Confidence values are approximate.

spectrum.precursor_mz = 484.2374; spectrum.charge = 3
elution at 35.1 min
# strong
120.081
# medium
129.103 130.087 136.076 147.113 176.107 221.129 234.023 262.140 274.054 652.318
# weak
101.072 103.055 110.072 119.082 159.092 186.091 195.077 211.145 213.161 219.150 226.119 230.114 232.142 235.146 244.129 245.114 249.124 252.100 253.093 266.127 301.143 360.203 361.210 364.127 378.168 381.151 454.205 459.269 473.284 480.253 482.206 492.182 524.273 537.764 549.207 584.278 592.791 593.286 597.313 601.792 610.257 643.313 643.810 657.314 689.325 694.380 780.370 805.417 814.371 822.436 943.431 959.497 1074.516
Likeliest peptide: FTQDHQGIYVDK
Match probability: 99%
Could also be: none close
Formula: C65H95N17O21
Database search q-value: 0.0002
Precursor neutral mass: 1449.690 Da
Order not shown by the fragments: G7-I8
Explained peaks:
101.07,immonium Q
110.07,immonium H
120.08,immonium F
129.10,y1-H2O
130.09,y1-NH3
136.08,immonium Y
147.11,y1
221.13,a2
230.11,int(TQ)
244.13,y2-H2O
245.11,y2-NH3
249.12,b2
253.09,int(DH)
262.14,y2
266.13,int(HQ)
361.21,y3
378.17,int(YVD)
381.15,int(QDH)
480.25,y8 2+
524.27,y4
537.76,y9 2+
592.79,y10-H2O 2+
593.29,y10-NH3 2+
601.79,y10 2+
643.31,y11-H2O 2+
643.81,y11-NH3 2+
652.32,y11 2+
694.38,y6
805.42,y7-NH3
822.44,y7
959.50,y8
1074.52,y9

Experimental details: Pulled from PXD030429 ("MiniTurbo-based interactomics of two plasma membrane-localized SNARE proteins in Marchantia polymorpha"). The origin of the sample is Marchantia polymorpha. Proteolytic enzyme: trypsin. The measurements used Q Exactive as the mass spectrometer and HCD for fragmentation.